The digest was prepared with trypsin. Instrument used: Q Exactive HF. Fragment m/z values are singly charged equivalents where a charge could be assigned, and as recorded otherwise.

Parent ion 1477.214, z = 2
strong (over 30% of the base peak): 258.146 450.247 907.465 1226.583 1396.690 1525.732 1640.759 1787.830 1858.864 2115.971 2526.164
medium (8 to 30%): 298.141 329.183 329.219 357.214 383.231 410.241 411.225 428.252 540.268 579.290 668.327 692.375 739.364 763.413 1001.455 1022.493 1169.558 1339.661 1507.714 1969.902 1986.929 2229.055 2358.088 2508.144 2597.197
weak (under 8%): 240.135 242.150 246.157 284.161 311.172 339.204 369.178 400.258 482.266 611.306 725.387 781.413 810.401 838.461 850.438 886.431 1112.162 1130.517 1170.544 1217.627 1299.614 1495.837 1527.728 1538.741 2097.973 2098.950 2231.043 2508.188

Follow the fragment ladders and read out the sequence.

The precursor ion at m/z 1477.214 carries charge 2+, so its neutral mass is 2952.413 Da.

The y-ion series, read from the C-terminus, with a start of 19.018 (water plus a proton):
y2 246.157: +227.139 = maybe A + R, or L/I + N, or Q + V; order not shown
y4 450.247: +204.090 = maybe F + G; order not shown
y5 579.290: +129.043 = E
y6 692.375: +113.085 = L/I
y7 763.413: +71.038 = A
y8 850.438: +87.025 = S
y9 907.465: +57.027 = G
y10 1022.493: +115.028 = D
y11 1169.558: +147.065 = F
y12 1226.583: +57.025 = G
y13 1339.661: +113.078 = L/I
y14 1396.690: +57.029 = G
y15 1525.732: +129.042 = E
y16 1640.759: +115.027 = D
y17 1787.830: +147.071 = F
y18 1858.864: +71.034 = A
y19 1986.929: +128.065 = Q
y20 2115.971: +129.042 = E
y21 2229.055: +113.084 = L/I
y22 2358.088: +129.033 = E
y24 2526.164: +168.076 = maybe A + P; order not shown
MH+ - last y ion: 427.26 = residues not identified by this step

b series from the N-terminal end, starting value H+ (1.007):
b? 258.146: +257.139 = maybe E + K, or R + T; order not shown
b? 357.214: +99.068 = V
b? 428.252: +71.038 = A
b? 725.387: +297.135 = residues not identified by this step
b? 838.461: +113.074 = L/I

Combined: [gap 257.139]VA[gap 168.076]ELEQAFDEGLGFDGSALE[gap 204.090][gap 227.139]. These steps give only the mass of each gap. L is written for L/I.

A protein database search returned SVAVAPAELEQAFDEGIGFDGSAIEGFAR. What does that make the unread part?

SVA accounts for the 257.139 gap (calc. 257.138).
PA accounts for the 168.076 gap (calc. 168.090).
GF accounts for the 204.090 gap (calc. 204.090).
AR accounts for the 227.139 gap (calc. 227.138).
The peptide's calculated mass is 2952.414 Da.

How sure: 99%
Peak identities: y2 246.16, y4 450.25, y5 579.29, y6 692.38, y7 763.41, y8 850.44, y9 907.47, y10 1022.49, y11 1169.56, y12 1226.58, y13 1339.66, y14 1396.69, y15 1525.73, y16 1640.76, y17 1787.83, y18 1858.86, y19 1986.93, y20 2115.97, y21 2229.06, y22 2358.09, y24 2526.16, b3 258.15, b4 357.21, b5 428.25, b8 725.39, b9 838.46, y15-H2O 1507.71, y19-NH3 1969.90, y20-H2O 2097.97, y20-NH3 2098.95, y22-H2O 2+ 1170.54, y24-H2O 2508.19, b3-H2O 240.14, b4-H2O 339.20, b5-H2O 410.24, a4 329.22, a5 400.26, internal AVA 242.15, internal PAE 298.14, internal GSAI 329.18, internal APAE 369.18, internal PAEL 411.23, internal PAELE 540.27, internal PAELEQ 668.33